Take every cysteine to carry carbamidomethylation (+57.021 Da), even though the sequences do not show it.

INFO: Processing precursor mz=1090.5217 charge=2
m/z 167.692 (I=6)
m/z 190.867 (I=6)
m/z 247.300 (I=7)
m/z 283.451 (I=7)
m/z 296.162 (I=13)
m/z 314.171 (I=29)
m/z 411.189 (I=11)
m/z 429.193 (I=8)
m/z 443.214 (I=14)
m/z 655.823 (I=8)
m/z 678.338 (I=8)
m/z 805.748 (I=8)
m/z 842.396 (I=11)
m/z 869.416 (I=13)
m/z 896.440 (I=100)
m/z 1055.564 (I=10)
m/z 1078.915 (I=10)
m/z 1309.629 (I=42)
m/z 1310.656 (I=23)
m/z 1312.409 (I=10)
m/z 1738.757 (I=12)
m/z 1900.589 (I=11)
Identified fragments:
896.440: y8+
1309.629: y12+
869.416: y16++
314.171: b3+
443.214: b4+
296.162: b3-H2O+
Ranked matches:
- [Acetyl]-ATVEPETTPTTNPPPAEEEK (confidence 60%)
- other (confidence 40%)

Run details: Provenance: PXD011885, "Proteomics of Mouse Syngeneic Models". Sample species: Mus musculus. Proteolytic enzyme: trypsin. Instrument: Q Exactive, HCD.